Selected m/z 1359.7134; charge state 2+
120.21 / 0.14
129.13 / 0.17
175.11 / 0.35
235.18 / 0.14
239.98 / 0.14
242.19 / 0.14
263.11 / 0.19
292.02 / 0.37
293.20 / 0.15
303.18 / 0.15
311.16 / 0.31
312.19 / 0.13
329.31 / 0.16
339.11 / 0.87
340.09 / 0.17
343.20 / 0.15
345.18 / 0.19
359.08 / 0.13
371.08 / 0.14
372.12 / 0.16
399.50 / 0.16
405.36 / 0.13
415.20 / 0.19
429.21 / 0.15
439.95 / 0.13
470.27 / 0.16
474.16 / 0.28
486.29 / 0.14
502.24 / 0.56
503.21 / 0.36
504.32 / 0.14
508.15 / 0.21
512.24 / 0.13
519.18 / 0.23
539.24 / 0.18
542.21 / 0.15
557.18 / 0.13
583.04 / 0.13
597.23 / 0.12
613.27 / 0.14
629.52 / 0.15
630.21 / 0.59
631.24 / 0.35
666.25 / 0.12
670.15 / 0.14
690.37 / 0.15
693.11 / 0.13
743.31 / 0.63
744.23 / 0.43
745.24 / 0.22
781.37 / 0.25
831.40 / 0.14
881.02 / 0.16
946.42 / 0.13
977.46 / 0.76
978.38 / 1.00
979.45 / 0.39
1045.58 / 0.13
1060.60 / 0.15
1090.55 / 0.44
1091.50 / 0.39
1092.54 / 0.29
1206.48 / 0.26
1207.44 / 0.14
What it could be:
#1 (pyro)-QQVYQLSEVVDKLDIPVLC(cam)YGLR (99%)
Mods: cyclisation to pyroglutamate on the N-terminus and carbamidomethylation on C19; Calculated monoisotopic mass: 2717.4098 Da; Mass error: +0.9 ppm; Bonds covered: 11 of 22; Observed mass: 2717.412 Da; Residues whose order the peaks leave open: Q1-Q2, S7-D14, P16-V17, L18-C19, G21-L22
Peak labels:
  175.11 y1
  345.18 y3
  508.15 y4
  781.37 y6
  977.46 y8
  1090.55 y9
  239.98 b2
  339.11 b3
  502.24 b4
  630.21 b5
  743.31 b6
  613.27 b5-17
  311.16 a3
  474.16 a4
  1091.50 y9 iso1

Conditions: The sample was taken from Salmonella phage SPN3US. The sample was digested using trypsin. Acquisition instrument: Orbitrap Fusion Lumos. Fragment masses are of low resolution, good to about 0.5 m/z.